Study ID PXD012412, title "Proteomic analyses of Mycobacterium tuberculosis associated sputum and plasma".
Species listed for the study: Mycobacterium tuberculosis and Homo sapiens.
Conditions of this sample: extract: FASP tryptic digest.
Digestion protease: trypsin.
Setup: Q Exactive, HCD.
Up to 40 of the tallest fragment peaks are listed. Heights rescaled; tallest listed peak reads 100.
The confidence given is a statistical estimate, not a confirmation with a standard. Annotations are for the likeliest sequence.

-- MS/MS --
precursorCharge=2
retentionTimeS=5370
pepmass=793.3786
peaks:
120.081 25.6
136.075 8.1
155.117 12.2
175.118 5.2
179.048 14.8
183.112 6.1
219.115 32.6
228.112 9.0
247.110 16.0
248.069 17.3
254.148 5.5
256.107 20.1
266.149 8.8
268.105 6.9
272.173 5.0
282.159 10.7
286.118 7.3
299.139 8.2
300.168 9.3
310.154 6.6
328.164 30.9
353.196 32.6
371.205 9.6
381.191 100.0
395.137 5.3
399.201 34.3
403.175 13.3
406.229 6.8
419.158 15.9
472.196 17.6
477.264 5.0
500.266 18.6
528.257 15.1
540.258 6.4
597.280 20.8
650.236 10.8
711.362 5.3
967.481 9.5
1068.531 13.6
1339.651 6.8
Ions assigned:
mz,ion
406.229,y_4
477.264,y_5
711.362,y_7
967.481,y_10
1068.531,y_11
1339.651,y_14
247.110,b_2
419.158,b_4
183.112,b_2-CH4SO
286.118,b_3-H2O
219.115,a_2
136.075,Y immonium
Best candidate: M(+15.99)VGDVTGAQAYASTAK
Est. probability: 0.90
PTMs: oxidation on M1; Formula: C66H108N18O25S; Calculated monoisotopic mass: 1584.7454 Da; Mass error: -1.7 ppm; Share of listed intensity explained: 22%; Bonds covered: 7 of 15; Measured neutral mass: 1584.743 Da; Order not shown by the fragments: M1-V2, G3-D4, G7-Q9, A10-Y11, S13-K16